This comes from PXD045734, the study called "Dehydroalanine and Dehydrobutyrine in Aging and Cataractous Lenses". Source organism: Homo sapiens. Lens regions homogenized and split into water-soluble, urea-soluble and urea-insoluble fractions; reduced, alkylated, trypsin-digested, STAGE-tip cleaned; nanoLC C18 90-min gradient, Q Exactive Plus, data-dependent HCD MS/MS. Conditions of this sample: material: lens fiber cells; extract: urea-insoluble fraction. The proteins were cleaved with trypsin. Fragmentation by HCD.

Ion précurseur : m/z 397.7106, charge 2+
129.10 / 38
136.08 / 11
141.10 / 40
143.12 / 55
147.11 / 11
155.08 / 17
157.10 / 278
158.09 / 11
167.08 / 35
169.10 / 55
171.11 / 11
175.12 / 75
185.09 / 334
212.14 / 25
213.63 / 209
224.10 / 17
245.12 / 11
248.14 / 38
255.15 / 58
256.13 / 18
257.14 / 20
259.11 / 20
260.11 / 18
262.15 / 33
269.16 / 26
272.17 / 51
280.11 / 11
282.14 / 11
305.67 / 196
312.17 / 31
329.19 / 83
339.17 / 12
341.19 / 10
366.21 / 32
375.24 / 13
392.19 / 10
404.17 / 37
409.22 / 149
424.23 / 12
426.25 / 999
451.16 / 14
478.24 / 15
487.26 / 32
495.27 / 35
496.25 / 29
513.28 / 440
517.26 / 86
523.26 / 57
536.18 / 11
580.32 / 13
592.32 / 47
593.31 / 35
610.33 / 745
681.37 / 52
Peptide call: (ac)-AAPSPGPR
Assignment confidence: 99%
Mods: acetylation on the N-terminus
Monoisotopic mass: 793.4083 Da
Precursor mass error: -2.0 ppm
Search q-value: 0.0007
Protein: Phosphatidylinositol 4-phosphate 5-kinase-like protein 1 (PIP5KL1, Q5T9C9)
Position in protein: 2-9
Observed mass: 793.407 Da
Assigned peaks:
129.10 / 38 n/a
136.08 / 11 n/a
141.10 / 40 int. AP-CO
143.12 / 55 n/a
147.11 / 11 n/a
155.08 / 17 int. PG
157.10 / 278 a2
158.09 / 11 y1-NH3
167.08 / 35 b2-H2O
169.10 / 55 int. AP
171.11 / 11 n/a
175.12 / 75 y1
185.09 / 334 b2
212.14 / 25 n/a
213.63 / 209 y4^2
224.10 / 17 n/a
245.12 / 11 n/a
248.14 / 38 y5-H2O^2
255.15 / 58 y2-NH3
256.13 / 18 int. APS
257.14 / 20 y5^2
259.11 / 20 n/a
260.11 / 18 n/a
262.15 / 33 n/a
269.16 / 26 n/a
272.17 / 51 y2
280.11 / 11 n/a
282.14 / 11 b3
305.67 / 196 y6^2
312.17 / 31 y3-NH3
329.19 / 83 y3
339.17 / 12 int. PSPG
341.19 / 10 y7^2
366.21 / 32 n/a
375.24 / 13 n/a
392.19 / 10 n/a
404.17 / 37 n/a
409.22 / 149 y4-NH3
424.23 / 12 n/a
426.25 / 999 y4
451.16 / 14 n/a
478.24 / 15 n/a
487.26 / 32 n/a
495.27 / 35 y5-H2O
496.25 / 29 y5-NH3
513.28 / 440 y5
517.26 / 86 n/a
523.26 / 57 n/a
536.18 / 11 n/a
580.32 / 13 n/a
592.32 / 47 y6-H2O
593.31 / 35 n/a
610.33 / 745 y6
681.37 / 52 y7